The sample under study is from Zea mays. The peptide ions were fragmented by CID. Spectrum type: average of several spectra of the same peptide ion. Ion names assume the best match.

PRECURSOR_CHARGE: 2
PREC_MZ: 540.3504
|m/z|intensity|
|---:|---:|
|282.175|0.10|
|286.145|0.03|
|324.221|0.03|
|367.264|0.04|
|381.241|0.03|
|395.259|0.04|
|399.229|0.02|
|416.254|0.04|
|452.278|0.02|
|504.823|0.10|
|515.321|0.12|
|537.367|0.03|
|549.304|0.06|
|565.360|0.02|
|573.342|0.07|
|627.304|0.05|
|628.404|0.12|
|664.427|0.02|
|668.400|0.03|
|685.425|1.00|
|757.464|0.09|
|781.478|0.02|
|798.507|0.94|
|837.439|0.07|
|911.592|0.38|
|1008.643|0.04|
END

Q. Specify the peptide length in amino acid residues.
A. 10 residues.

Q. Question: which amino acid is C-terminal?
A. Arginine [R].

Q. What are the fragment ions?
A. y3 +LQR (416.254); y4 +V (515.321); y5 +L (628.404); y6 +G (685.425); y7 +I (798.507); y8 +I (911.592); y9 +P (1008.643); y9^2 (504.823); b3 +API (282.175); b4 +I (395.259); b5 +G (452.278); b6 +L (565.360); b7 +V (664.427); y2-NH3 (286.145); y3-NH3 (399.229); y6-NH3 (668.400); y7-NH3 (781.478); a4 (367.264); a6 (537.367); int(PII) (324.221); int(PIIG) (381.241)

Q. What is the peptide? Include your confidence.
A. APIIGLVLQR (99%)